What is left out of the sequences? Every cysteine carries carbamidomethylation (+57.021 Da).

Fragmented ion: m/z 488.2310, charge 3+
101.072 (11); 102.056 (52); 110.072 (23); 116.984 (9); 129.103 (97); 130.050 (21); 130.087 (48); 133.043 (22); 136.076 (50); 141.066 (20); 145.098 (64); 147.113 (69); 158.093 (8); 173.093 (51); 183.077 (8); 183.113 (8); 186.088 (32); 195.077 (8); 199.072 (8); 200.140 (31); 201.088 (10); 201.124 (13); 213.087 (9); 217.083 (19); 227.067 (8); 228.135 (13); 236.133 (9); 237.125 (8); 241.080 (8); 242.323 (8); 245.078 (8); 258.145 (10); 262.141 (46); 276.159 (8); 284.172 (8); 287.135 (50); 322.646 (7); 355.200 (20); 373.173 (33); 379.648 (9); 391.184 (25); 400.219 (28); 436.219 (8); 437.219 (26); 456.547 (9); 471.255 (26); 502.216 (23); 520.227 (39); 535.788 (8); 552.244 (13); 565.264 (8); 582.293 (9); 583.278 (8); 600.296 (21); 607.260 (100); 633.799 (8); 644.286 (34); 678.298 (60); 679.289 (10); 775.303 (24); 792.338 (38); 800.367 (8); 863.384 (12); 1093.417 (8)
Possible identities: {"TANLAEANASEEDK": 0.99}
Mods: none
Calculated mass: 1461.6583 Da
Mass error: +8.8 ppm
Share of listed intensity explained: 70%
Cleavages seen: 12 of 13
Protein match: E3 ubiquitin-protein ligase RBBP6 (RBBP6, Q7Z6E9)
Position in protein: 117-130
Precursor neutral mass: 1461.671 Da
Residues the ladder does not order: T1-A2
Interpreted peaks:
imm(E): 102.06
y1-H2O: 129.10
y1-NH3: 130.09
a2: 145.10
y1: 147.11
internal AN-CO: 158.09
b2: 173.09
internal AE-H2O: 183.08
internal AN: 186.09
internal SE-H2O: 199.07
internal NL-CO: 200.14
internal AE: 201.09
internal SE: 217.08
internal ED-H2O: 227.07
internal NL: 228.14
internal ED: 245.08
y2: 262.14
b3: 287.14
y3-H2O: 373.17
y3: 391.18
b4: 400.22
b5: 471.26
y4-H2O: 502.22
y4: 520.23
b6-H2O: 582.29
b6-NH3: 583.28
b6: 600.30
y5: 607.26
y6: 678.30
y7: 792.34
y8: 863.38

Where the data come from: Species of origin: Homo sapiens. Sample details: material: colorectal tissue, microdissected cells (FFPE); clinical group: adenoma. Proteolysis was carried out with trypsin. Fragmentation was done with HCD.